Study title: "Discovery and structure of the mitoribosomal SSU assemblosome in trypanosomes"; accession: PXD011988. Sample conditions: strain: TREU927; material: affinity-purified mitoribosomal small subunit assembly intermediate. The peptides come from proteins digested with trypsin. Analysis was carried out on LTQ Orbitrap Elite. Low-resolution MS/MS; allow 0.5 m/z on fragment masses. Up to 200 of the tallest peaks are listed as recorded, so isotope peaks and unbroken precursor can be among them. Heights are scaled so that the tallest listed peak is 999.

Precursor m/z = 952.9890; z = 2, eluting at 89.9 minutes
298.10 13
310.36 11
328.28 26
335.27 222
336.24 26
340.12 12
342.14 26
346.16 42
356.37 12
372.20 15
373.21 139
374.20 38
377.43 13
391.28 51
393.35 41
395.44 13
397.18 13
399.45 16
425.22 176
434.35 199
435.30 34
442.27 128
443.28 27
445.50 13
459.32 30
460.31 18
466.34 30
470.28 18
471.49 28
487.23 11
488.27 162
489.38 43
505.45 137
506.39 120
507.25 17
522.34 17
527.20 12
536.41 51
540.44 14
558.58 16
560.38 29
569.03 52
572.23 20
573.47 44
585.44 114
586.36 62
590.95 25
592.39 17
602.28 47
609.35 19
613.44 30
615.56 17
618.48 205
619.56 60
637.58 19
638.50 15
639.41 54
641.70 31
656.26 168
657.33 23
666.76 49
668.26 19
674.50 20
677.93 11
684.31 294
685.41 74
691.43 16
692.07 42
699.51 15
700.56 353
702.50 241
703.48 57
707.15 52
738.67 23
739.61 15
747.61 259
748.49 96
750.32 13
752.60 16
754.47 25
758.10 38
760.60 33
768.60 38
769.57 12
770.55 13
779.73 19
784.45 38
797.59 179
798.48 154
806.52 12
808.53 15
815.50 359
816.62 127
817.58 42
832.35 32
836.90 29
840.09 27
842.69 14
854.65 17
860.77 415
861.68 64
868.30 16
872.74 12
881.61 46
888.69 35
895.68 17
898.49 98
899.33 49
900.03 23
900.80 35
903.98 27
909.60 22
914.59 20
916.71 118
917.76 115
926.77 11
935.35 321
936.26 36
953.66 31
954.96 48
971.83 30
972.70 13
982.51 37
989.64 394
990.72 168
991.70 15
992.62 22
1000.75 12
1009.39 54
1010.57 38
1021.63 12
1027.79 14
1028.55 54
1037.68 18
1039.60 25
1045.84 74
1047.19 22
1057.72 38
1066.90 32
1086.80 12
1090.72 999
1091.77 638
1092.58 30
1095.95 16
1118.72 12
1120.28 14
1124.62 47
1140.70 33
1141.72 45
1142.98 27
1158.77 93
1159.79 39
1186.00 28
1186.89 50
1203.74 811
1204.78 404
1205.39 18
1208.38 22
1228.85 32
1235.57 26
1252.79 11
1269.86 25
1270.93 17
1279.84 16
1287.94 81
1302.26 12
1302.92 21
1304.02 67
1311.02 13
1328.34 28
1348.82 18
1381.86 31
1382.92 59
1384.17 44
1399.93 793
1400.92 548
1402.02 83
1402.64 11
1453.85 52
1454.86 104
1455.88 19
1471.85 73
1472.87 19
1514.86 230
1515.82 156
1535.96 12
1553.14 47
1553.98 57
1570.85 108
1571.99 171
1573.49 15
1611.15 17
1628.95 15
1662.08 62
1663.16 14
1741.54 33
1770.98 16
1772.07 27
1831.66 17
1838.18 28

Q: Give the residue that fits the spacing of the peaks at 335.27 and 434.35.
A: Taking the difference yields 99.08, in agreement with valine (V), residue mass 99.07.

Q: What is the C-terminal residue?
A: Lysine, K.

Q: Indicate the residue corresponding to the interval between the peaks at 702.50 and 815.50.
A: gap=113.00; residue=leucine or isoleucine (L/I); residue mass=113.08

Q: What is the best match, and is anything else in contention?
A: ENFDPVLTELELAVGMK (firm, 99%)

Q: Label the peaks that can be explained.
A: 335.27 y3+, 373.21 b3-H2O+, 391.28 b3+, 434.35 y4+, 435.30 y4+ isotope, 488.27 b4-H2O+, 505.45 y5+, 585.44 b5-H2O+, 618.48 y6+, 619.56 y6+ isotope, 684.31 b6-H2O+, 700.56 y13++, 702.50 b6+, 703.48 b6+ isotope, 747.61 y7+, 748.49 y7+ isotope, 797.59 b7-H2O+, 815.50 b7+, 816.62 b7+ isotope, 860.77 y8+, 861.68 y8+ isotope, 898.49 b8-H2O+, 899.33 b8-H2O+ isotope, 916.71 b8+, 989.64 y9+, 990.72 y9+ isotope, 1028.55 b9-NH3+, 1090.72 y10+, 1091.77 y10+ isotope, 1140.70 b10-H2O+, 1141.72 b10-NH3+, 1158.77 b10+, 1159.79 b10+ isotope, 1203.74 y11+, 1204.78 y11+ isotope, 1302.92 y12+, 1381.86 y13-H2O+, 1399.93 y13+, 1400.92 y13+ isotope, 1453.85 b13-H2O+, 1454.86 b13-NH3+, 1455.88 b13-NH3+ isotope, 1471.85 b13+, 1472.87 b13+ isotope, 1514.86 y14+, 1515.82 y14+ isotope, 1553.98 b14-NH3+, 1570.85 b14+, 1662.08 y15+, 1663.16 y15+ isotope

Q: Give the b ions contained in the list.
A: b3, b6, b7, b8, b10, b13 and b14.

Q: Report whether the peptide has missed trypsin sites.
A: No, none.